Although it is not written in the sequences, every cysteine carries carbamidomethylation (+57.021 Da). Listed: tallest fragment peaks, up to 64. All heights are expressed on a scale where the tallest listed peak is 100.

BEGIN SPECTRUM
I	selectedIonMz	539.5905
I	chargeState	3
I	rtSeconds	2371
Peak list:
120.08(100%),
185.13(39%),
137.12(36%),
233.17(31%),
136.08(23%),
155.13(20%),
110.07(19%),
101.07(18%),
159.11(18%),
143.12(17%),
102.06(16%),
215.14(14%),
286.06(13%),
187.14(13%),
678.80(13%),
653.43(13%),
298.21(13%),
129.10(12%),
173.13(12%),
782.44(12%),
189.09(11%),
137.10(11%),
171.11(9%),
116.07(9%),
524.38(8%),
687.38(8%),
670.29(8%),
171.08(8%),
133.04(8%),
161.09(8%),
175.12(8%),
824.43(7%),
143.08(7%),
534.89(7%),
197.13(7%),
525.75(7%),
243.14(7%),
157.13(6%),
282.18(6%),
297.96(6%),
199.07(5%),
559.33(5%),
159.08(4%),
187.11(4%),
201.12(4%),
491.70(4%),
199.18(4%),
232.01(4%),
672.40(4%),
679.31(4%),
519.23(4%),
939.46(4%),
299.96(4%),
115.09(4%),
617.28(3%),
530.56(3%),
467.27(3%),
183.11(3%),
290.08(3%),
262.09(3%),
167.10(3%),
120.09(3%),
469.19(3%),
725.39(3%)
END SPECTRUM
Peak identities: y1 +R(+10) = 185.13 | y2 +L = 298.21 | y4 +NF = 559.33 | y5 +Q = 687.38 | y6 +H = 824.43 | y7 +D = 939.46 | y10++ +CEQ = 678.80 | y8-NH3++ = 525.75 | y10-NH3++ = 670.29 | a2 = 233.17 | immonium Q = 101.07 | immonium E = 102.06 | immonium H = 110.07 | immonium F = 120.08 | immonium C(cam) = 133.04
Assignment: FICEQDHQNFLR(+10)
Assignment confidence: secure
Formula: C64[13C]6H103N17[15N]4O21S
Calculated mass: 1615.7441 Da
Bonds covered: 7 of 11
Neutral mass: 1615.750 Da
Order not shown by the fragments: F1-I2, C3-Q5, N9-F10

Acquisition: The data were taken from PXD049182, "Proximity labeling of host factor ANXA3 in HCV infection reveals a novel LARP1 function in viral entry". Experimental condition: organism: Homo sapiens; hepatitis C virus; strain: Huh7.5; material: cell lysate streptavidin pull-down; extract: biotinylated proteins, streptavidin enrichment, in-gel trypsin digest. Digestion: trypsin. Instrument used: Q Exactive. Fragmentation used: HCD.